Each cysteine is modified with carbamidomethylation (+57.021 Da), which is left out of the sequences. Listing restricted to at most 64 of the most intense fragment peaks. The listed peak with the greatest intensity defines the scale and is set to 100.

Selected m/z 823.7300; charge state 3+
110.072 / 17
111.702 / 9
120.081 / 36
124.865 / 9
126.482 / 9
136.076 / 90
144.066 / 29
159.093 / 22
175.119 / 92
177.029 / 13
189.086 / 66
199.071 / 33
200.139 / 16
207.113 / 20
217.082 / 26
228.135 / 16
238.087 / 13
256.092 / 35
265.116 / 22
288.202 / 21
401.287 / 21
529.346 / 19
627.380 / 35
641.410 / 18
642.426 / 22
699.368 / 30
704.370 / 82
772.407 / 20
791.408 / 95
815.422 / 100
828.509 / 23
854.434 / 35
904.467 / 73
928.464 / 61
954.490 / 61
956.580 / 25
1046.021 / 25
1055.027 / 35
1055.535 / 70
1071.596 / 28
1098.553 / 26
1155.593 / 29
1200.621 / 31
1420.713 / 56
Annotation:
y7 791.408
y1 175.119
Imm-Y 136.076
y6 704.370
y19++ iso1 1055.535
a2 189.086
y8 928.464
y16++ 954.490
Imm-F 120.081
y19++ 1055.027
b3-H2O 256.092
y14++ 854.434
b2-H2O 199.071
y12++ 699.368
y10 1155.593
y20++ 1098.553
b2 217.082
y19-H2O++ 1046.021
Imm-H 110.072
int(NL) 228.135
int(NL-CO) 200.139
Candidate sequences:
- DTGSGGSVTYFLQ[Deamidated]NLHSPFAVDR (0.95)
Elemental formula: C109H161N29O37; Calculated mass: 2468.1608 Da; Precursor error: +3.0 ppm; Intensity explained: 60%; Cleavages seen: 11 of 22; Neutral mass: 2468.168 Da; Residues the ladder does not order: D1-T2, G5-S7, V8-T9, Y10-F11, L12-Q13, N14-L15, P18-D22

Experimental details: The sample originates from Homo sapiens. The enzyme used for digestion was trypsin. Fragment ions were generated by HCD.